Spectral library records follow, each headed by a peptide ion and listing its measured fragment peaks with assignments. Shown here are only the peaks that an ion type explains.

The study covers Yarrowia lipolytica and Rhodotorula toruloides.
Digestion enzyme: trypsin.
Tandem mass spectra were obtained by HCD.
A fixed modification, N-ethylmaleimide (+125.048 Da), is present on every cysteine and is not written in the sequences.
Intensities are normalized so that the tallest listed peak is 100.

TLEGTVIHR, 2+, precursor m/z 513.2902
110.07: 1.3 immonium H
175.12: 7.5 y1+
187.14: 84.5 a2+
215.14: 32.9 b2+
243.13: 1.6 int. LE
312.18: 7.1 y2+
326.17: 1.2 b3-H2O+
341.70: 3.1 y6++
344.18: 4.8 b3+
397.22: 13.5 y7-H2O++
401.20: 1.1 b4+
406.22: 14.5 y7++
425.26: 9.7 y3+
453.76: 1.3 y8-H2O++
462.77: 8.2 y8++
484.24: 2.0 b5-H2O+
504.28: 8.3 parent-H2O++
524.33: 8.9 y4+
583.31: 2.1 b6-H2O+
625.38: 6.9 y5+
664.39: 2.4 y6-H2O+
665.37: 1.0 y6-NH3+
682.40: 44.8 y6+
793.43: 11.2 y7-H2O+
794.42: 2.2 y7-NH3+
811.44: 100.0 y7+
851.46: 1.5 b8+
924.53: 2.4 y8+
Estimated confidence: 99%

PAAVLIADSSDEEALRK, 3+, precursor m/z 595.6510
129.10: 20.7 y1-H2O+
130.09: 11.7 y1-NH3+
141.10: 48.6 a2+
143.12: 9.6 int. AV-CO
147.11: 30.6 y1+
169.10: 54.4 b2+
171.11: 10.9 int. AV
185.13: 6.7 int. IA
187.07: 8.1 int. AD
199.18: 20.4 int. LI-CO
213.16: 6.1 int. VL
227.18: 7.1 int. LI
240.13: 81.1 b3+
242.15: 12.3 int. AAV
284.20: 13.7 int. AVL
303.21: 8.7 y2+
311.21: 33.8 a4+
339.20: 50.7 b4+
355.23: 12.7 int. AAVL
364.21: 8.8 y6-H2O++
373.21: 10.1 y6++
397.28: 9.6 int. AVLI
424.29: 12.4 a5+
452.29: 56.1 b5+
474.25: 8.4 y8++
487.33: 17.1 y4+
517.76: 28.5 y9++
565.37: 20.9 b6+
575.27: 27.3 y10++
589.64: 6.8 parent-H2O+++
610.79: 56.5 y11++
616.38: 16.1 y5+
667.33: 72.6 y12++
723.88: 92.2 y13++
745.42: 26.5 y6+
751.43: 8.2 b8+
773.41: 43.5 y14++
808.93: 100.0 y15++
844.45: 68.3 y16++
860.44: 23.7 y7+
947.48: 24.5 y8+
1034.51: 37.7 y9+
1131.52: 7.2 y10-H2O+
1149.54: 55.2 y10+
1202.57: 6.6 y11-H2O+
1203.56: 6.4 y11-NH3+
1220.58: 83.7 y11+
1333.65: 22.2 y12+
Estimated confidence: 99%

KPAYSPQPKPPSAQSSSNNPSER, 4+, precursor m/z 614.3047
175.12: 20.0 y1+
460.26: 16.3 b4+
488.25: 99.7 y4+
493.26: 19.1 b14+++
547.29: 46.1 b5+
596.34: 17.9 b11++
602.29: 33.6 y5+
610.05: 24.1 parent-NH3++++
630.83: 25.3 b12-H2O++
639.85: 25.2 b12++
675.37: 100.0 b13++
716.33: 35.0 y6+
730.88: 16.9 b14-NH3++
739.39: 47.8 b14++
772.39: 36.1 b7+
782.91: 27.6 b15++
803.36: 62.4 y7+
869.93: 26.9 b17++
890.38: 31.3 y8+
977.41: 75.3 y9+
Estimated confidence: 99%